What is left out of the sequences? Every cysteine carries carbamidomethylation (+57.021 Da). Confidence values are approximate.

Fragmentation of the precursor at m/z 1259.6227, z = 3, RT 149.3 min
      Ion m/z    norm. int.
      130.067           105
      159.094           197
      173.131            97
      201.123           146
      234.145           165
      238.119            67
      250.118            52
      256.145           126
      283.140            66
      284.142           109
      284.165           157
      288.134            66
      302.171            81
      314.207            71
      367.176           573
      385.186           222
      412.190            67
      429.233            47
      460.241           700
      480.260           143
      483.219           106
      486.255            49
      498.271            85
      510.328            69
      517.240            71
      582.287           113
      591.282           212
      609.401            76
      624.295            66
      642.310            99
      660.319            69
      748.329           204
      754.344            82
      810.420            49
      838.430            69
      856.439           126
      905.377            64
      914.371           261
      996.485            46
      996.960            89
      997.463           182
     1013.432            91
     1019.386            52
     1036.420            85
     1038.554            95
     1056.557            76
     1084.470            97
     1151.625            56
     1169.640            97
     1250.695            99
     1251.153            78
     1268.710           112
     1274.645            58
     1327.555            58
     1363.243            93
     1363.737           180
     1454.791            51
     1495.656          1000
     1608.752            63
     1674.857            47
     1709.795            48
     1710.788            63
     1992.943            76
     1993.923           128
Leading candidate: SLIDGSSPVSILVWTTQPWTIPANEAVCYMPESK
Probability: 99%
Modifications: only the fixed ones
Chemical formula: C170H262N40O53S2
Monoisotopic mass: 3775.8477 Da
Precursor error: -0.4 ppm
Cleavages seen: 22 of 33
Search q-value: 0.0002
Taxon: Homo sapiens
Observed mass: 3775.846 Da
Peptide ends: one end was not made by the enzyme
Order not shown by the fragments: S1-L2, P8-V9, S10-I11, T15-Q17, P18-W19, P22-A23, N24-E25, P31-E32, S33-K34
Annotation: imm(W) 159.094; a2 173.131; b2 201.123; y2 234.145; internal PW-CO 256.145; internal PAN 283.140; internal PW 284.142; internal WT 288.134; b3 314.207; internal PWT-H2O 367.176; internal PWT 385.186; b4 429.233; y4 460.241; internal PANEA 483.219; b5 486.255; internal PWTI 498.271; internal PVSIL 510.328; internal WTTQ 517.240; internal PANEAV 582.287; y5 591.282; b7-H2O 642.310; b7 660.319; y13++ 748.329; y6 754.344; b9-H2O 838.430; b9 856.439; y7 914.371; y17++ 996.960; y17++ 13C 997.463; y8 1013.432; b11-H2O 1038.554; b11 1056.557; y9 1084.470; b12-H2O 1151.625; b12 1169.640; b13-H2O 1250.695; b13 1268.710; y11 1327.555; b14 1454.791; y13 1495.656; y14 1608.752; y15 1709.795; y15 13C 1710.788; y17 1992.943

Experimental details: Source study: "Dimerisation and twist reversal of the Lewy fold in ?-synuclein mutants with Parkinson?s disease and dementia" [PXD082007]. organism=Homo sapiens. Conditions of this sample: material: brain; extract: sarkosyl-insoluble fraction; method: label-free LC-MS/MS, Q Exactive Plus. Enzyme used for proteolysis: trypsin. Fragmentation used: HCD.